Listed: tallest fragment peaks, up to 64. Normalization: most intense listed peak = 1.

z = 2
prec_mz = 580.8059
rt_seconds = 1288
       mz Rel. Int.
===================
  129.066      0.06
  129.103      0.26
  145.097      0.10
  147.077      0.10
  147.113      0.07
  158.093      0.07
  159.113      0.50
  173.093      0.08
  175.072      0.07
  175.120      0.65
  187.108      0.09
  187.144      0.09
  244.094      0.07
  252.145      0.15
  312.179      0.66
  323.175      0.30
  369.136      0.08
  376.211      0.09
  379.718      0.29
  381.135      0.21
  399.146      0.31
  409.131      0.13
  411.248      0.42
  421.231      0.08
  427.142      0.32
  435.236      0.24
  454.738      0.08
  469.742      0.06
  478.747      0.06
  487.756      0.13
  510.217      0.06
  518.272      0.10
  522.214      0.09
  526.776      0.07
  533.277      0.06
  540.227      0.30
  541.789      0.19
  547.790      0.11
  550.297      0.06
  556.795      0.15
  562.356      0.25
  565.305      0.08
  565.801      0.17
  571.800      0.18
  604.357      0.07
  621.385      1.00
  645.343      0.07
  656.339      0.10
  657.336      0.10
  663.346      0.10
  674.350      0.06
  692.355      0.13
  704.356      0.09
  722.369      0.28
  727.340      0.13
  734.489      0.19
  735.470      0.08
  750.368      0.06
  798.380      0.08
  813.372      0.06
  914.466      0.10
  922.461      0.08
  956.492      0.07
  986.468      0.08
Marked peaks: y1 +R = 175.12, y2 +H = 312.18, y3 +V = 411.25, y5 +PI = 621.39, y8++ +SE(al)L = 487.76, b2 +SV = 187.11, b4 +SE(al) = 427.14, b5 +L = 540.23, b7 +PI = 750.37, y1-NH3 = 158.09, y5-NH3 = 604.36, y7-H2O++ = 435.24, y8-H2O = 956.49, y8-H2O++ = 478.75, b4-H2O = 409.13, b5-H2O = 522.21, a2 = 159.11, a4 = 399.15, a7 = 722.37, parent-H2O++ = 571.80
Interpretation: SVSELPIVHR plus an aluminium ion in place of three protons (+23.958 Da), site not determined
Posterior probability: 90%
Alternatives: none

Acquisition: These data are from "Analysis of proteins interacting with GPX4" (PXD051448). The sample originates from Homo sapiens. The study identifies proteins that interact with GPX4. A375 and 293T cells were infected with lentivirus encoding Flag-GPX4 or empty vector, and Flag-tagged complexes were enriched with anti-Flag magnetic beads and analysed by LC-MS/MS, with the empty vector as pull-down control in each cell line. Proteins were subjected to digestion with trypsin. The fragmentation method was HCD, and the measurements were made on LTQ Orbitrap.